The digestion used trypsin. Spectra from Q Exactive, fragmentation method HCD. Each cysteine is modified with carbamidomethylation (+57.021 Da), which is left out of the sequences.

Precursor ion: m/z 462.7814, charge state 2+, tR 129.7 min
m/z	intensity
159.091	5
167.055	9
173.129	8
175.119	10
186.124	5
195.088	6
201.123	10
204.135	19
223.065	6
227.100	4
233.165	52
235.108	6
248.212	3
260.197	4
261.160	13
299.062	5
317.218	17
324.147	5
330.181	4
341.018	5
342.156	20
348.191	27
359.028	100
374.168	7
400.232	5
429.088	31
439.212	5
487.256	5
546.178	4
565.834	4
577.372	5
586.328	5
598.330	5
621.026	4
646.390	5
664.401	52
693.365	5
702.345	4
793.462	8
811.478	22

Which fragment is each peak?
204.14 y2 +GK
317.22 y3 +L
577.37 y5 +LF
664.40 y6 +S
811.48 y7 +F
261.16 b2 +LF
348.19 b3 +S
186.12 y2-H2O
646.39 y6-H2O
793.46 y7-H2O
330.18 b3-H2O
233.17 a2
173.13 internal SL-CO
201.12 internal SL
235.11 internal FS

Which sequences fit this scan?
LFSLFLGK (confident)

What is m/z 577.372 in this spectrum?
Ion y5 is the peak at m/z 577.372: the last 5 residues (LFLGK), charge 1+.

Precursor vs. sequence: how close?
Using the theoretical m/z of 462.7813, one obtains an error of +0.2 ppm.

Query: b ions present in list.
b2 and b3.

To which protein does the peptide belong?
Elongation factor P--(R)-beta-lysine ligase homolog (genX, O66963), residues 276 to 283.